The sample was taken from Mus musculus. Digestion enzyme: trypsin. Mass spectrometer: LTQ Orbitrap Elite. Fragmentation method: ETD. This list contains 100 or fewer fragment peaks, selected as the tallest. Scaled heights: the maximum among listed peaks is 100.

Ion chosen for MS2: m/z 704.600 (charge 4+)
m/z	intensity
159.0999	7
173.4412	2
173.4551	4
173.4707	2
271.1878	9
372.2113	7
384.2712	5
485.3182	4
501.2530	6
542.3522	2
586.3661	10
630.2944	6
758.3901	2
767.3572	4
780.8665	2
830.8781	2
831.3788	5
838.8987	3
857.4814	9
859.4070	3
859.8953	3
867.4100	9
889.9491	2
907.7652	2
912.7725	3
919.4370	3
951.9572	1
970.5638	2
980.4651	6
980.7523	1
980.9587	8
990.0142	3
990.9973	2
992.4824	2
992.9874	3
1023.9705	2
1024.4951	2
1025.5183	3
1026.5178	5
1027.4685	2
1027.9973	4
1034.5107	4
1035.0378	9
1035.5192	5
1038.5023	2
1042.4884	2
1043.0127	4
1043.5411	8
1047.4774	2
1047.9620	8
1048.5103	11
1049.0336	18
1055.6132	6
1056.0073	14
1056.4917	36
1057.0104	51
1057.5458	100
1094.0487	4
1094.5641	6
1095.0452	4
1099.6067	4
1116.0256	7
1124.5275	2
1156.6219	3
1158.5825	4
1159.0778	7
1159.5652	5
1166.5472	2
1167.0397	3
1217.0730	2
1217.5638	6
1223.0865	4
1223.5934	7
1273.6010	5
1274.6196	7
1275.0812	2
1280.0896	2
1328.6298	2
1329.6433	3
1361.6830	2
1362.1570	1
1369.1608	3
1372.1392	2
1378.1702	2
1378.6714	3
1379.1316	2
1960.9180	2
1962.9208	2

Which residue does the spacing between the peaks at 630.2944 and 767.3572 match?
The match is histidine (H): gap 137.0628, residue mass 137.0589.

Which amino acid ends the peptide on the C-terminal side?
Arginine, i.e. R.

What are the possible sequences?
RPLTTSPSLEGTQETYTVAHEENVR - 0.99

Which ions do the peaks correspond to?
z1	159.0999
z3	372.2113
z4	501.2530
z5	630.2944
z6	767.3572
z9	1038.5023
z14^2	830.8781
z15^2	859.4070
z17^2	980.4651
z18^2	1023.9705
z20^2	1116.0256
z21^2	1166.5472
z22^2	1217.0730
z23^2	1273.6010
c2	271.1878
c3	384.2712
c4	485.3182
c5	586.3661
c8	857.4814
c9	970.5638
c10	1099.6067
c11	1156.6219
c16^2	889.9491
c18^2	990.0142
c19^2	1025.5183
c20^2	1094.0487
c21^2	1158.5825
c22^2	1223.0865
c24^2	1329.6433
z17+H	1960.9180
z17^2 isotope	980.9587
c21^2 isotope	1159.0778
z21^2 isotope	1167.0397
c22^2 isotope	1223.5934